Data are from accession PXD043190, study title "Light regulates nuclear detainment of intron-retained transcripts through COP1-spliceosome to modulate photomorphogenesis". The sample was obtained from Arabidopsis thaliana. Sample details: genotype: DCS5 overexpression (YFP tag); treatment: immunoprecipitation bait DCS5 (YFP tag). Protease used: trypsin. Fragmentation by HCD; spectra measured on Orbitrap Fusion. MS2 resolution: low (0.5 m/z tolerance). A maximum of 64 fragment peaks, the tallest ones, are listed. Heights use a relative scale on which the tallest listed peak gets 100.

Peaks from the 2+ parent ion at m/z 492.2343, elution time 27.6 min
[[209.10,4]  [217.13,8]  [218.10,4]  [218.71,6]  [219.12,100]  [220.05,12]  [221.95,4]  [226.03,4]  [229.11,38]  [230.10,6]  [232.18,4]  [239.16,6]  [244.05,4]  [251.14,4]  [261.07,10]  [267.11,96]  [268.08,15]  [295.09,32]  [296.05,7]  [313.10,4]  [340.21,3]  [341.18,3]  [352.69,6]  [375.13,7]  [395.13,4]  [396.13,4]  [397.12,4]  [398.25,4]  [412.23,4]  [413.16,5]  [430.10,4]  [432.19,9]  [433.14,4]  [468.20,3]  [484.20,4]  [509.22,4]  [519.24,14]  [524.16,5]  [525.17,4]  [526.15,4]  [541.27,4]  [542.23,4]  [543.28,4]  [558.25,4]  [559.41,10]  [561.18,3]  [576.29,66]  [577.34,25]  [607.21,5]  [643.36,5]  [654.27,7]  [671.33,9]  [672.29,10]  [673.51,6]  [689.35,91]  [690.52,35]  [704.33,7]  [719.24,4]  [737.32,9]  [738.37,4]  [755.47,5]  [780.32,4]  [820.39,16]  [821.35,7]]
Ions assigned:
261.07,y2 +NK
375.13,y3 +N
432.19,y4 +G
519.24,y5 +S
576.29,y6 +G
689.35,y7 +I
820.39,y8 +M
295.09,b2 +YM
558.25,y6-H2O
671.33,y7-H2O
672.29,y7-NH3
267.11,a2
433.14,y4 M+1
577.34,y6 M+1
690.52,y7 M+1
821.35,y8 M+1
Peptide: YMIGSGNNK - firm
PTMs: none | Elemental formula: C41H66N12O14S | Monoisotopic mass: 982.4542 Da | Cleavages seen: 7 of 8 | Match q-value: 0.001 | Observed mass: 982.454 Da | Cleavage: one end was not made by the enzyme